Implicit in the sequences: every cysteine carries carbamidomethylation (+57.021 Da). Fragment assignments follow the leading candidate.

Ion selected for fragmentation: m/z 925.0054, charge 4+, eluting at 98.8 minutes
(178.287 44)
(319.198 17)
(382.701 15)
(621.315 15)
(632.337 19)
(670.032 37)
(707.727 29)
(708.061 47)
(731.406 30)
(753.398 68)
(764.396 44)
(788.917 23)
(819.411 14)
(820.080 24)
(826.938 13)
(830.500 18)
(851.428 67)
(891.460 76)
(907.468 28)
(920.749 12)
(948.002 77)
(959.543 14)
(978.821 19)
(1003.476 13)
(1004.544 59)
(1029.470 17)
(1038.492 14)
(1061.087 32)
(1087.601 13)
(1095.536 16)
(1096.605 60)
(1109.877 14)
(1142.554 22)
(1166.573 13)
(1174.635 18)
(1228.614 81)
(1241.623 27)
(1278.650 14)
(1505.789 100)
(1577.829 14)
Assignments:
- 731.41: y20^3
- 753.40: b13^2
- 907.47: b8
- 920.75: prec-NH3^4
- 1087.60: y20-H2O^2
- 1096.61: y20^2
- 1278.65: b11
- 1505.79: b13
Proposed peptide: (pyro)-QSPLALWQAHYVKDKLMASHPGLVVELVPMVTR [toss-up]

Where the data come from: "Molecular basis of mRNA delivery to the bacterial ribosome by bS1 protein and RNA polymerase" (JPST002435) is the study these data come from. The material is from Escherichia coli. Protease: trypsin. Instrument: Orbitrap Fusion Lumos (fragmentation by HCD).